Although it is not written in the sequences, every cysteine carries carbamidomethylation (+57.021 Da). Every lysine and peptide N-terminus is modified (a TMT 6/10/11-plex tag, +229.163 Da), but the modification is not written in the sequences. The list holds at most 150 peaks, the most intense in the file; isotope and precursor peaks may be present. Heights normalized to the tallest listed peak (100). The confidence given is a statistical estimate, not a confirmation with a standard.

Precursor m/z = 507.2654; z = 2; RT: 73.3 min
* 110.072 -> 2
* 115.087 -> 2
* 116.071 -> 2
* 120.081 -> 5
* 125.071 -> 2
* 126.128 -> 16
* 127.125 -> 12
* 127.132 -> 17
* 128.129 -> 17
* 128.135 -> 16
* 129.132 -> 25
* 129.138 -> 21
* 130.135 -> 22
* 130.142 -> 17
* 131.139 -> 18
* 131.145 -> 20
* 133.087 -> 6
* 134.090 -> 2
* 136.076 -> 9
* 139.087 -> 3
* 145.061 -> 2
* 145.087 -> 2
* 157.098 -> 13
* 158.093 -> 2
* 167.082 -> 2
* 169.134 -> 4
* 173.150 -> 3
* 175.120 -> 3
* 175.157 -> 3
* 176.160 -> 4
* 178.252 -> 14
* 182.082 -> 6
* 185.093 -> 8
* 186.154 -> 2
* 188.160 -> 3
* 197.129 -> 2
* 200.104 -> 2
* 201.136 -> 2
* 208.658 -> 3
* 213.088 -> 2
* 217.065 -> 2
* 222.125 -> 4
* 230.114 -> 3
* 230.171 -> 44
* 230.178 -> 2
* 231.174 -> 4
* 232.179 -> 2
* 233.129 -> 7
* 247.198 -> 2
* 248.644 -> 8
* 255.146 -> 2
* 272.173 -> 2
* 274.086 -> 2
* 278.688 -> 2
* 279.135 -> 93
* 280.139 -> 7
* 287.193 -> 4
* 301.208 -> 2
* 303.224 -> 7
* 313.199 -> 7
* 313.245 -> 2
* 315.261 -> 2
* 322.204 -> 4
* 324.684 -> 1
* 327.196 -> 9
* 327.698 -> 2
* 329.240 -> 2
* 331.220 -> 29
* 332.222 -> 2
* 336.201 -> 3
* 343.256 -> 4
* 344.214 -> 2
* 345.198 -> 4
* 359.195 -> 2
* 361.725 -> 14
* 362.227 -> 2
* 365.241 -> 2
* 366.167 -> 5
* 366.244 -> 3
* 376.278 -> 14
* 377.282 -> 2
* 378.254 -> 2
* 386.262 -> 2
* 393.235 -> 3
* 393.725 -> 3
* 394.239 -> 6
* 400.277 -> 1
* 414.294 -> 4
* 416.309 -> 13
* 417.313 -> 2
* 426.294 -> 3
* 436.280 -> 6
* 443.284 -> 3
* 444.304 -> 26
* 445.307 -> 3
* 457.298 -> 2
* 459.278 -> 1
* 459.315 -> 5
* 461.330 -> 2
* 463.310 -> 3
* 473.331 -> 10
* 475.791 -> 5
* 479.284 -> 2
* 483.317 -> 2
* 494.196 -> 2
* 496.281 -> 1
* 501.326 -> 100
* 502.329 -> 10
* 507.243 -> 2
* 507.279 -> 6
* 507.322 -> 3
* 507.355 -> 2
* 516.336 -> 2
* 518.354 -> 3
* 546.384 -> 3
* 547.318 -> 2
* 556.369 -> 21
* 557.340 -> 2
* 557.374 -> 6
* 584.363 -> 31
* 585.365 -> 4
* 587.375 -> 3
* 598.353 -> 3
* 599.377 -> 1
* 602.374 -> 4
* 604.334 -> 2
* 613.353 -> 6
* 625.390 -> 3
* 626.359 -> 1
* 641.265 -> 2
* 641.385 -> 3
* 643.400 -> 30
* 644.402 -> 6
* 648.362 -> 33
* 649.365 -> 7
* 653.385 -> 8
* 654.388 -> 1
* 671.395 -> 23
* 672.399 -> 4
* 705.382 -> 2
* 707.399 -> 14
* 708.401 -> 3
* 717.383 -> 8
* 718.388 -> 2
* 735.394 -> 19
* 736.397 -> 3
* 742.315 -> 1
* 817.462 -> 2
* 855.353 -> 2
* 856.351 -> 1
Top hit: TIGM(+15.99)SPY
Probability: 99%
Alternatives: none in contention
PTMs: oxidation on M4; Formula: C42[13C]4H73N8[15N]O14S; Calculated monoisotopic mass: 1012.5102 Da; Backbone bonds with an ion: 6 of 6; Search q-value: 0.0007; Species: Desulfitobacterium hafniense; Termini: one end was not made by the enzyme
Fragment ions: 126.128: reporter | 127.125: reporter | 127.132: reporter | 128.129: reporter | 128.135: reporter | 129.132: reporter | 129.138: reporter | 130.135: reporter | 130.142: reporter | 131.139: reporter | 131.145: reporter | 136.076: Y immonium | 157.098: internal SP-CO | 167.082: internal SP-H2O | 182.082: y1 | 185.093: internal SP | 230.171: tag ion | 231.174: tag ion 13C | 279.135: y2 | 280.139: y2 13C | 303.224: a1 | 331.220: b1 | 332.222: b1 13C | 366.167: y3 | 416.309: a2 | 417.313: a2 13C | 426.294: b2-H2O | 444.304: b2 | 445.307: b2 13C | 473.331: a3 | 483.317: b3-H2O | 501.326: b3 | 502.329: b3 13C | 584.363: b4-CH4SO | 585.365: b4-CH4SO 13C | 648.362: b4 | 649.365: b4 13C | 671.395: b5-CH4SO | 672.399: b5-CH4SO 13C | 707.399: a5 | 708.401: a5 13C | 717.383: b5-H2O | 718.388: b5-H2O 13C | 735.394: b5 | 736.397: b5 13C

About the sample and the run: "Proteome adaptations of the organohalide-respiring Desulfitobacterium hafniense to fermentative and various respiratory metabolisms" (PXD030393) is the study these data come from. Organism: Desulfitobacterium hafniense DCB-2. Experimental condition: strain: DCB-2; material: cells; extract: OFF-Gel peptide fraction; fraction: 06. Proteolytic enzyme: trypsin. Fragment spectra were generated by HCD and measured on Orbitrap Fusion Lumos.